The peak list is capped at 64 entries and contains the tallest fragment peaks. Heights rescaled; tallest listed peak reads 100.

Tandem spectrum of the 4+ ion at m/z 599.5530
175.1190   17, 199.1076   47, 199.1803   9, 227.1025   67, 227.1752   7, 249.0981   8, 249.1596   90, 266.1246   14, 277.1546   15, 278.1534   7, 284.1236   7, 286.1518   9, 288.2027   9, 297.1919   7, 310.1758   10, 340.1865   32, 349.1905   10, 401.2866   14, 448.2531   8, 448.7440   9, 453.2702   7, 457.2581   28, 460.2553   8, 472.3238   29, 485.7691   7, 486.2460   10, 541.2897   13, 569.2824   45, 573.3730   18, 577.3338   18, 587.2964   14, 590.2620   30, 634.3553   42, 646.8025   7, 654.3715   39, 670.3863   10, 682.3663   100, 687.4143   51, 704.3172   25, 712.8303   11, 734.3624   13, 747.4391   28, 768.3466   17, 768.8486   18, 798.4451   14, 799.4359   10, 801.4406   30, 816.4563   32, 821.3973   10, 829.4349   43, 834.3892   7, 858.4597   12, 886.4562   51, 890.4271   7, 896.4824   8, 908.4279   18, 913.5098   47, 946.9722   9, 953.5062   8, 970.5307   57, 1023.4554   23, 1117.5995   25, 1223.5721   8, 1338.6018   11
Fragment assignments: a2 249.1596, b2 277.1546, y2 278.1534, internal LPE 340.1865, y3 349.1905, internal LPEL 453.2702, y4 486.2460, y5-H2O 569.2824, y5 587.2964, y6 734.3624, y7 821.3973, y16 2+ 890.4271, y8 908.4279, y17 2+ 946.9722, y9 1023.4554, y11 1223.5721, y12 1338.6018
Putative peptide: YLPELLAEKDSLDSSFTHAMK (firm, 99%)
Mods: none | Molecular formula: C107H167N25O35S | Mass error: +2.2 ppm | Matched intensity: 23% | Cleavages seen: 13 of 20 | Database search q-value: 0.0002 | From protein: KH domain-containing, RNA-binding, signal transduction-associated protein 1 (khdrbs1b, A0A8C4HFW7) | Position in protein: 7-27 | Species: Dicentrarchus labrax | Order not fixed by the main ion series: Y1-L2, P3-E4, L6-K9, S11-L12, M20-K21

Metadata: The sample was obtained from Dicentrarchus labrax. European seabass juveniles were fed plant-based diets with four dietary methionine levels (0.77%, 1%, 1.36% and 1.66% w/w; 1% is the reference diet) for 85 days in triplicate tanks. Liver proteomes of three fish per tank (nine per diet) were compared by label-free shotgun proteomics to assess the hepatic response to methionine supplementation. Recorded for this sample: material: liver; time: 85 days of feeding. Enzyme: trypsin. Run on Q Exactive.